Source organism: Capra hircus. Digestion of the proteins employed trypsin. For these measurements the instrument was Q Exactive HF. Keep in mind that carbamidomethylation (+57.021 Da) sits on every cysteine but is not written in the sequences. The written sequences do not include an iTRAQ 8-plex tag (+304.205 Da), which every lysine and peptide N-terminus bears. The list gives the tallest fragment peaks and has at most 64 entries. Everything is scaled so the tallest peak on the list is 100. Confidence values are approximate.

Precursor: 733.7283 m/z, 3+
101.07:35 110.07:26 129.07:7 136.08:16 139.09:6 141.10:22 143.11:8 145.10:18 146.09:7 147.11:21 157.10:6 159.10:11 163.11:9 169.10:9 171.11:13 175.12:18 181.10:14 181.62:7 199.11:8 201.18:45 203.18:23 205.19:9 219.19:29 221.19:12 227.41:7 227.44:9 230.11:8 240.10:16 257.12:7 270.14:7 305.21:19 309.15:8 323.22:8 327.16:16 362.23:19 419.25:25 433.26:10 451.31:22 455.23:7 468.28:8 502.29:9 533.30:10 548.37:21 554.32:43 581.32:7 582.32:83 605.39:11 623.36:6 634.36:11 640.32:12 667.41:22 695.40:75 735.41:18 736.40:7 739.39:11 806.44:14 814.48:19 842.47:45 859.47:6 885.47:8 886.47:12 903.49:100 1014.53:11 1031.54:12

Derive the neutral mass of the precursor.
Result 2198.163 Da; calc: (m/z − 1.00728) × 3.

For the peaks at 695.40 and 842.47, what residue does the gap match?
Delta = 147.07; match: phenylalanine (F) (residue mass 147.07).

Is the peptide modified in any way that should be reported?
No modification to report.

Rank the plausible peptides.
GGYIFPTQQPATTTVASR
Est. probability: 0.99

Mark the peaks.
imm Q = 101.07; imm Y = 136.08; PA internal = 169.10; VA internal = 171.11; y1 = 175.12; PT-H2O internal = 181.10; PT internal = 199.11; TQ internal = 230.11; QQ internal = 257.12; PAT internal = 270.14; PTQ-H2O internal = 309.15; PTQ internal = 327.16; b1 = 362.23; b2 = 419.25; PTQQ internal = 455.23; y5 = 533.30; a3 = 554.32; b3 = 582.32; y6 = 634.36; a4 = 667.41; b4 = 695.40; y7 = 735.41; y8 = 806.44; a5 = 814.48; b5 = 842.47; y9-H2O = 885.47; y9-NH3 = 886.47; y9 = 903.49; y10-NH3 = 1014.53; y10 = 1031.54

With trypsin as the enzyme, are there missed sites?
The peptide contains none.

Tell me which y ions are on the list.
y1, y5, y6, y7, y8, y9 and y10.